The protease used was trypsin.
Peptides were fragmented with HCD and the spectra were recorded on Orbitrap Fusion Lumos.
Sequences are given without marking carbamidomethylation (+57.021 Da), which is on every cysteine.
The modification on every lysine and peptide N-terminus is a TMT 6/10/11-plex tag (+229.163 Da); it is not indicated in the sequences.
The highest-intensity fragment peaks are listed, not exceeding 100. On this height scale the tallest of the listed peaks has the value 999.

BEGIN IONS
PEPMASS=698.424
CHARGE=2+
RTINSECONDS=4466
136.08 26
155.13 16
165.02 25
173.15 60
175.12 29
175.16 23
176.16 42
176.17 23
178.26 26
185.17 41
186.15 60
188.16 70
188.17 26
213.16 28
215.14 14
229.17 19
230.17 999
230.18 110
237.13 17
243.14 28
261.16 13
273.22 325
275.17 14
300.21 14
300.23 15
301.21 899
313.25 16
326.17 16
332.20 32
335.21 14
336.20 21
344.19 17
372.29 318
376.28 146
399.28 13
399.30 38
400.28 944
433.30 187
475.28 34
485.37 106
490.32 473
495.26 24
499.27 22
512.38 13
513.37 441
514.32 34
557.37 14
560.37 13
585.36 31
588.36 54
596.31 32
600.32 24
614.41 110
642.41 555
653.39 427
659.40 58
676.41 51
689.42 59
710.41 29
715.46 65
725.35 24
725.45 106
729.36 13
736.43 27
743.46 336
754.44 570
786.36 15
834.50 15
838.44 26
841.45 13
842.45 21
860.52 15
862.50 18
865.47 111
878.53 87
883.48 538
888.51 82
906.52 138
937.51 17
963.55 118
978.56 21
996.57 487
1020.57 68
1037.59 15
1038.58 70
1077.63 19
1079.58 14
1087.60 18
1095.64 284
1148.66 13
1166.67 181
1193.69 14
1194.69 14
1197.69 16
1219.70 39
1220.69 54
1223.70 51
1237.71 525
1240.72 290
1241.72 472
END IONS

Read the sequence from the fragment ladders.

The precursor's neutral mass is 1394.833 Da, given m/z 698.424 and charge 2+.

y series | from C-terminus | start H2O + H+ (19.018):
y1 376.28: +357.26 = K(+229.16)
y2 433.30: +57.02 = G
y3 490.32: +57.02 = G
y4 653.39: +163.07 = Y
y5 754.44: +101.05 = T
y6 883.48: +129.04 = E
y7 996.57: +113.09 = L/I
y8 1095.64: +99.07 = V
Going from the last y ion to the whole peptide (MH+): 300.20 = A with the terminal +229.16

b ions read from the N-terminal end; the starting point is a proton (1.007):
b1 301.21: +300.20 = A with the terminal +229.16
b2 400.28: +99.07 = V
b3 513.37: +113.09 = L/I
b4 642.41: +129.04 = E
b5 743.46: +101.05 = T
b6 906.52: +163.06 = Y
b7 963.55: +57.03 = G
b8 1020.57: +57.02 = G
Subtracting water and the last b ion from MH+: 357.26 = K(+229.16)

Peptide: AVIETYGGK | calculated mass: 1394.818 Da. Caveat: nothing in these steps tells L from I.

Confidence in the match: very high, 99%
What each peak is: 136.08 imm. Y, 185.17 internal VI-CO, 213.16 internal VI, 215.14 internal IE-CO, 230.17 intact tag, 243.14 internal IE, 273.22 a1, 301.21 b1, 326.17 internal IET-H2O, 344.19 internal IET, 372.29 a2, 376.28 y1, 400.28 b2, 433.30 y2, 485.37 a3, 490.32 y3, 513.37 b3, 614.41 a4, 642.41 b4, 653.39 y4, 689.42 precursor-H2O(2+), 715.46 a5, 725.45 b5-H2O, 736.43 y5-H2O, 743.46 b5, 754.44 y5, 865.47 y6-H2O, 878.53 a6, 883.48 y6, 888.51 b6-H2O, 906.52 b6, 963.55 b7, 978.56 y7-H2O, 996.57 y7, 1020.57 b8, 1077.63 y8-H2O, 1095.64 y8